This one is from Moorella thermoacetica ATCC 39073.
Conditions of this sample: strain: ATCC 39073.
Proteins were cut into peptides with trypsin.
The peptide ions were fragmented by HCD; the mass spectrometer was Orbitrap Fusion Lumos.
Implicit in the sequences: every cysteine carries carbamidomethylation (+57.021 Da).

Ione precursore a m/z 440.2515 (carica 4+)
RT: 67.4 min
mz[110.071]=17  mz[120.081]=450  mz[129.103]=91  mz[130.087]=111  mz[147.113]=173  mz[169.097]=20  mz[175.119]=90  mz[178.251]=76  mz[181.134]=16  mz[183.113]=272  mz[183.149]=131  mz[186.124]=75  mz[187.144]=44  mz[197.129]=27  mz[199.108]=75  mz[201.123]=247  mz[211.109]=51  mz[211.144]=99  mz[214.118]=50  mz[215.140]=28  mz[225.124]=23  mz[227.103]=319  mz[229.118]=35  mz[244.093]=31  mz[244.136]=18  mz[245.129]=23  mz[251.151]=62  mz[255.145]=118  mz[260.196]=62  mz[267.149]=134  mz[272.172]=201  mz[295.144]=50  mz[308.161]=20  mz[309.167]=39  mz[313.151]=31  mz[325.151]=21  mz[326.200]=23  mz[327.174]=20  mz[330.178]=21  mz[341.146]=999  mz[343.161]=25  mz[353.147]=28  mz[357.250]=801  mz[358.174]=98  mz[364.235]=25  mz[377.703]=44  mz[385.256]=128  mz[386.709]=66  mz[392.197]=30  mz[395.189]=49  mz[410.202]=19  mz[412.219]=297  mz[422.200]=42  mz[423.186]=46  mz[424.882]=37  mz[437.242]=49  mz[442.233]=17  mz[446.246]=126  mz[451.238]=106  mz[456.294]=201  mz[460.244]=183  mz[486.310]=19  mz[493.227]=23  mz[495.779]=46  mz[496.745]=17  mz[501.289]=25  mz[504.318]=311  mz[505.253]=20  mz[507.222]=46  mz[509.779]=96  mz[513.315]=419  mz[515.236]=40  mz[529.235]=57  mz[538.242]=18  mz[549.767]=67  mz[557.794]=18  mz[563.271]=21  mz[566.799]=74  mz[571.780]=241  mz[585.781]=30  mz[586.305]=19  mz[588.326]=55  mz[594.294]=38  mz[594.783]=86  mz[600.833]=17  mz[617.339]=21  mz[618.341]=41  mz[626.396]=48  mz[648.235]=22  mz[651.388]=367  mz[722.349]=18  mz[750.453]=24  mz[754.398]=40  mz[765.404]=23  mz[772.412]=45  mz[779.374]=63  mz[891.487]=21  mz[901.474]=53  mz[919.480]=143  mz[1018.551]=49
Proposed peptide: LHIHSPSFVNLGALPR, confident
Mods: none
Calculated mass: 1756.9737 Da
Precursor mass error: +1.8 ppm
Intensity explained: 29%
Bonds covered: 13 of 15
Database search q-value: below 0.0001
Annotation: 175.119: y1; 272.172: y2; 385.256: y3; 456.294: y4; 513.315: y5; 626.396: y6; 251.151: b2; 364.235: b3; 501.289: b4; 588.326: b5; 772.412: b7; 386.709: b7^2; 919.480: b8; 460.244: b8^2; 1018.551: b9; 509.779: b9^2; 566.799: b10^2; 255.145: y2-NH3; 754.398: b7-H2O; 377.703: b7-H2O^2; 901.474: b8-H2O; 451.238: b8-H2O^2; 557.794: b10-H2O^2; 891.487: a8; 110.071: imm(H); 120.081: imm(F)